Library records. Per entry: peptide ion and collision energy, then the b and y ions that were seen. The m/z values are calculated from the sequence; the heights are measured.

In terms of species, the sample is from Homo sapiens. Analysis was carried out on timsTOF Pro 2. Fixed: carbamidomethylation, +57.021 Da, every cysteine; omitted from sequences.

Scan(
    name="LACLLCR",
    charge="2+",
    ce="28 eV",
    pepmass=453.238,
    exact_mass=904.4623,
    msms={335.150: (42, "y2"), 345.159: (45, "b3"), 448.234: (66, "y3"), 458.243: (15, "b4"), 561.318: (100, "y4"), 721.348: (55, "y5"), 792.385: (57, "y6")}
)

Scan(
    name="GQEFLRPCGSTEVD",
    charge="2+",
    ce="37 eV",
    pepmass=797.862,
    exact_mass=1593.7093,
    msms={233.113: (61, "y2"), 315.130: (82, "b3"), 362.156: (42, "y3"), 462.198: (79, "b4"), 463.203: (31, "y4"), 575.282: (76, "b5"), 607.257: (30, "y6"), 731.383: (100, "b6"), 767.288: (73, "y7"), 828.436: (39, "b7"), 864.340: (92, "y8"), 988.467: (83, "b8"), 1020.441: (79, "y9"), 1045.488: (69, "b9"), 1132.520: (56, "b10"), 1133.526: (49, "y10"), 1233.568: (14, "b11"), 1280.594: (51, "y11"), 1362.611: (17, "b12"), 1409.637: (70, "y12")}
)

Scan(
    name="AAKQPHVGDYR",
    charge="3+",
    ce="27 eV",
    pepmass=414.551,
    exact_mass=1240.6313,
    msms={271.176: (52, "b3"), 317.177: (34, "b6^2+"), 338.182: (100, "y2"), 373.683: (99, "y6^2+"), 399.235: (17, "b4"), 453.209: (23, "y3"), 510.231: (50, "y4"), 609.299: (83, "y5"), 633.347: (44, "b6"), 746.358: (40, "y6"), 843.411: (52, "y7"), 971.469: (31, "y8")}
)

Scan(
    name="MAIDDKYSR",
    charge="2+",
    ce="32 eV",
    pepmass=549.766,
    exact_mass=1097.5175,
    msms={316.169: (23, "b3"), 425.214: (27, "y3"), 431.196: (100, "b4"), 553.309: (43, "y4"), 668.336: (42, "y5"), 783.363: (23, "y6"), 896.447: (59, "y7"), 967.484: (23, "y8")}
)

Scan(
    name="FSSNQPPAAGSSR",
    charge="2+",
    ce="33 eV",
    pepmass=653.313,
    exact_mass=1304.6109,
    msms={235.108: (48, "b2"), 322.140: (11, "b3"), 349.183: (33, "y3"), 406.204: (18, "y4"), 436.183: (45, "b4"), 477.242: (16, "y5"), 564.241: (34, "b5"), 645.331: (80, "y7"), 661.294: (40, "b6"), 742.384: (100, "y8"), 870.443: (47, "y9"), 984.486: (7, "y10"), 1071.518: (43, "y11")}
)

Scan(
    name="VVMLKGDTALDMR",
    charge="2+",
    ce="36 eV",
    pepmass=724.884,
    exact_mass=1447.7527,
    msms={306.159: (25, "y2"), 330.185: (30, "b3"), 421.186: (25, "y3"), 443.269: (54, "b4"), 571.364: (43, "b5"), 628.385: (100, "b6"), 706.355: (41, "y6"), 743.412: (61, "b7"), 878.404: (50, "y8"), 1006.499: (45, "y9"), 1119.583: (45, "y10"), 1143.608: (58, "b11"), 1250.623: (10, "y11")}
)

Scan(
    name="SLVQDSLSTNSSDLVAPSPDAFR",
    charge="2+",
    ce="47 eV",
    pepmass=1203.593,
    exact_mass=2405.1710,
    msms={605.304: (48, "y5"), 743.393: (33, "b7"), 789.389: (100, "y7"), 860.426: (32, "y8"), 1045.516: (55, "b10"), 1132.548: (14, "b11"), 1274.638: (14, "y12"), 1361.670: (14, "y13"), 1447.691: (23, "b14"), 1546.760: (12, "b15"), 1617.797: (7, "b16")}
)

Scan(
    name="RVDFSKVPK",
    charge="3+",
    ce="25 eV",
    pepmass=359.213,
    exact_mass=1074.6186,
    msms={244.166: (98, "y2"), 256.177: (71, "b2"), 371.204: (62, "b3"), 416.737: (100, "b7^2+"), 518.272: (100, "b4"), 605.304: (88, "b5"), 733.399: (25, "b6")}
)

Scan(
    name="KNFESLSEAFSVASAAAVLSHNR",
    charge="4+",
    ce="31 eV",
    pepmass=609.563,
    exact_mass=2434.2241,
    msms={289.162: (12, "y2"), 360.190: (13, "b6^2+"), 398.725: (55, "y7^2+"), 403.706: (55, "b7^2+"), 426.221: (57, "y3"), 434.243: (47, "y8^2+"), 469.762: (40, "y9^2+"), 513.253: (100, "y4"), 513.278: (23, "y10^2+"), 519.256: (16, "b4"), 548.797: (79, "y11^2+"), 598.331: (15, "y12^2+"), 606.288: (27, "b5"), 626.337: (90, "y5"), 641.847: (64, "y13^2+"), 715.381: (49, "y14^2+"), 719.372: (13, "b6"), 725.405: (48, "y6"), 796.442: (64, "y7"), 806.404: (26, "b7"), 867.480: (72, "y8"), 935.447: (31, "b8"), 938.517: (42, "y9"), 1006.484: (30, "b9"), 1025.549: (34, "y10"), 1096.586: (58, "y11")}
)

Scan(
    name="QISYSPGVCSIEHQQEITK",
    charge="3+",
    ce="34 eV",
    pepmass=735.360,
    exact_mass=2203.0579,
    msms={242.150: (93, "b2"), 329.182: (77, "b3"), 490.287: (11, "y4"), 579.277: (39, "b5"), 686.830: (53, "y11^2+"), 746.404: (92, "y6"), 764.875: (100, "y13^2+"), 813.401: (89, "y14^2+"), 832.420: (29, "b8"), 856.917: (23, "y15^2+"), 857.896: (14, "b15^2+"), 883.463: (38, "y7"), 938.449: (12, "y16^2+"), 981.965: (100, "y17^2+"), 1012.506: (41, "y8")}
)

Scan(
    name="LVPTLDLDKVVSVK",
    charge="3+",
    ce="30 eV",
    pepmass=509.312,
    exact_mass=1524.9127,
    msms={333.213: (44, "y3"), 432.282: (42, "y4"), 531.350: (44, "y5"), 558.337: (38, "y10^2+"), 657.387: (100, "y12^2+"), 659.445: (20, "y6"), 774.472: (57, "y7"), 1002.583: (28, "y9"), 1115.667: (11, "y10")}
)

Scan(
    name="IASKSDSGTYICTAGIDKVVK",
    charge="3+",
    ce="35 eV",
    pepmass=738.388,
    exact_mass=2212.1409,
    msms={246.181: (28, "y2"), 345.250: (29, "y3"), 379.742: (100, "y7^2+"), 415.261: (92, "y8^2+"), 424.211: (86, "b9^2+"), 465.785: (58, "y9^2+"), 473.345: (81, "y4"), 487.287: (55, "b5"), 505.743: (50, "b10^2+"), 545.800: (89, "y10^2+"), 562.285: (37, "b11^2+"), 588.372: (71, "y5"), 602.314: (65, "b6"), 602.342: (100, "y11^2+"), 683.874: (12, "y12^2+"), 689.346: (20, "b7"), 701.456: (23, "y6"), 746.368: (29, "b8"), 756.854: (10, "b15^2+"), 758.477: (14, "y7"), 762.908: (45, "y14^2+"), 806.424: (25, "y15^2+"), 829.514: (25, "y8"), 847.416: (92, "b9"), 907.454: (21, "y17^2+"), 930.562: (41, "y9"), 934.957: (44, "b18^2+"), 971.501: (10, "y18^2+"), 984.491: (32, "b19^2+"), 1010.479: (67, "b10"), 1015.017: (52, "y19^2+"), 1034.025: (36, "b20^2+"), 1050.536: (62, "y20^2+"), 1090.593: (22, "y10"), 1123.563: (21, "b11"), 1203.677: (61, "y11"), 1283.594: (10, "b12"), 1366.740: (28, "y12"), 1467.788: (41, "y13")}
)

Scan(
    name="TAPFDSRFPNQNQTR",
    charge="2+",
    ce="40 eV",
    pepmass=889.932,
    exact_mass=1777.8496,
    msms={518.268: (75, "y4"), 775.373: (100, "b7"), 857.422: (37, "y7"), 922.442: (35, "b8"), 1247.624: (15, "y10")}
)